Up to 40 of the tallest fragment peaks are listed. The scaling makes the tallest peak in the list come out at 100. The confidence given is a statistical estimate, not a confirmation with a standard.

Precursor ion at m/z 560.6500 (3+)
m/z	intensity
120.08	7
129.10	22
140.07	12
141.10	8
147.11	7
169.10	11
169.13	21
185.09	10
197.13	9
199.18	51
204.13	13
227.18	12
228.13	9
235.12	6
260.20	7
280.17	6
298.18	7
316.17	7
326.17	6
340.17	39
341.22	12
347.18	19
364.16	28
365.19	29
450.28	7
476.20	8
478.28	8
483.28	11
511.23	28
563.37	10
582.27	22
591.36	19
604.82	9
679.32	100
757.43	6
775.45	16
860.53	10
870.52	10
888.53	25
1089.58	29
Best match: IINIHPSLIPAFC(cam)GK [0.99]
Theoretical neutral mass: 1678.9229 Da
Intensity explained: 87%
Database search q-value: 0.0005
Protein match: Phosphoribosylglycinamide formyltransferase (purN, A3DEV0)
Location: 106-120
Species: Acetivibrio thermocellus
Observed mass: 1678.928 Da
Stretches of unproven order: I4-H5, P6-S7
Labelled peaks:
120.08	7	F immonium
129.10	22	y1-H2O
140.07	12	?
141.10	8	int(PA-CO)
147.11	7	y1
169.10	11	int(PA)
169.13	21	?
185.09	10	int(PS)
197.13	9	?
199.18	51	a2
204.13	13	y2
227.18	12	b2
228.13	9	int(IN)
235.12	6	int(HP)
260.20	7	?
280.17	6	int(PSL-H2O)
298.18	7	int(PSL)
316.17	7	int(PAF)
326.17	6	?
340.17	39	y6 2+
341.22	12	b3
347.18	19	?
364.16	28	y3
365.19	29	int(NIH)
450.28	7	?
476.20	8	int(PAFC(cam))
478.28	8	int(INIH)
483.28	11	?
511.23	28	y4
563.37	10	a5
582.27	22	y5
591.36	19	b5
604.82	9	y11-H2O 2+
679.32	100	y6
757.43	6	b7-H2O
775.45	16	b7
860.53	10	a8
870.52	10	b8-H2O
888.53	25	b8
1089.58	29	y10

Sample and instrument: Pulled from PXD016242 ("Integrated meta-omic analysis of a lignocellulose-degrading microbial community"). Conditions of this sample: organism: SEM1b microbial consortium (Ruminiclostridium thermocellum, Coprothermobacter proteolyticus, Methanothermobacter thermautotrophicus and others); material: cells from culture; medium: spruce cellulose medium; time: 13 h. Protein cleavage by trypsin. MS/MS on Q Exactive, fragmentation by HCD.